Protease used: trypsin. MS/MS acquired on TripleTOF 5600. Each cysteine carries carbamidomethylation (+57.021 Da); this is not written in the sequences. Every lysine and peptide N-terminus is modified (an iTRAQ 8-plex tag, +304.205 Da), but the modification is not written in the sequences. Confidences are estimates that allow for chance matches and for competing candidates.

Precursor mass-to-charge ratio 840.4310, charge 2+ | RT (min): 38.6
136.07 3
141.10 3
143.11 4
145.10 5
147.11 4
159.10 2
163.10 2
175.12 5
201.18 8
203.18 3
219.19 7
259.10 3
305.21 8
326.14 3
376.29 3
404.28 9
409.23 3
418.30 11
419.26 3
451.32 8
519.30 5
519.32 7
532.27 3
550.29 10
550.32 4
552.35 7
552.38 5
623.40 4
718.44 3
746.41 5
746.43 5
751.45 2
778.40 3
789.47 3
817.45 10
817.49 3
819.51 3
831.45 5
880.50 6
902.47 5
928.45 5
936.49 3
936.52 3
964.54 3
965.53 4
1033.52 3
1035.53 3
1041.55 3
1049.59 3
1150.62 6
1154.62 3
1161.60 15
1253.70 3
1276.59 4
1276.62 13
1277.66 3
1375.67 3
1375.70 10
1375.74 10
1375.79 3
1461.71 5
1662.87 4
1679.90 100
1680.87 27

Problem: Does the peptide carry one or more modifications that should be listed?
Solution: The answer is no.

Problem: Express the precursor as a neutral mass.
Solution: 1678.847 Da, obtained as 2 × (m/z − 1.00728).

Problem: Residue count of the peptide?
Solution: Number of residues: 12.

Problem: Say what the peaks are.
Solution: 175.12 -> y1, 532.27 -> y4, 831.45 -> y7, 902.47 -> y8, 1033.52 -> y9, 1161.60 -> y10, 1276.62 -> y11, 404.28 -> b1, 519.32 -> b2, 778.40 -> b4, 936.49 -> b6, 376.29 -> a1, 1679.90 -> prec

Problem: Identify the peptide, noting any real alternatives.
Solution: VDQMASLVGNWR
Confidence: 0.99
Close rivals: n/a

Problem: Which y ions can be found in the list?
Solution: y1, y4, y7, y8, y9, y10 and y11.